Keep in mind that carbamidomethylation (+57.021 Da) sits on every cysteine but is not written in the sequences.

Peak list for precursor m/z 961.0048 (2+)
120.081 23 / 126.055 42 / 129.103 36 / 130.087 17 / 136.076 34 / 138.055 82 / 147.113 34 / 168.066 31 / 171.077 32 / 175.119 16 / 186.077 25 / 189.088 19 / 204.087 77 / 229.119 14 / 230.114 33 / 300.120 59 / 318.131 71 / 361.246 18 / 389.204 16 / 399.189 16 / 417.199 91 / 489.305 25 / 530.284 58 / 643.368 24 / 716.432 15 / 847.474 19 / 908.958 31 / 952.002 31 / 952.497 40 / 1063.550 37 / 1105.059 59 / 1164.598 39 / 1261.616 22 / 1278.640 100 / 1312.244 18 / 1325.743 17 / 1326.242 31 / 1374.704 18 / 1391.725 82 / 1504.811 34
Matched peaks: {"147.113": "y1+ +K", "361.246": "y3+ +TI", "489.305": "y4+ +Q", "716.432": "y6+ +NI", "847.474": "y7+ +M", "1063.550": "y9+ +TD", "1164.598": "y10+ +T", "1278.640": "y11+ +N", "1391.725": "y12+ +I", "1504.811": "y13+ +I", "189.088": "b2+ +ST", "318.131": "b3+ +E", "417.199": "b4+ +V", "530.284": "b5+ +I", "643.368": "b6+ +I", "129.103": "y1-H2O+", "130.087": "y1-NH3+", "1261.616": "y11-NH3+", "1374.704": "y12-NH3+", "171.077": "b2-H2O+", "300.120": "b3-H2O+", "399.189": "b4-H2O+", "389.204": "a4+", "952.002": "prec-H2O++", "952.497": "prec-NH3++", "229.119": "int(EV)", "230.114": "int(QT)"}
Putative IDs:
1) STEVIINTTDMNIQTIK (99%)
Chemical formula: C81H141N21O30S; Calculated mass: 1919.9874 Da; Bonds covered: 12 of 16; Neutral mass: 1919.995 Da; Residues the ladder does not order: S1-T2, T9-D10, N12-I13, T15-I16

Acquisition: The sample comes from Bombyx mori. Silkworm proteins, HILIC-enriched and trypsin-digested in solution (or gel bands in-gel digested), run on an Ultimate 3000 nano-HPLC with PepMap precolumn and a Q Exactive HF by LC-MS/MS. Experimental condition: extract: HILIC glycopeptide enrichment, trypsin in-solution digest. Peptides were generated by digestion with trypsin. The peptide ions were fragmented by HCD; the mass spectrometer was Q Exactive HF.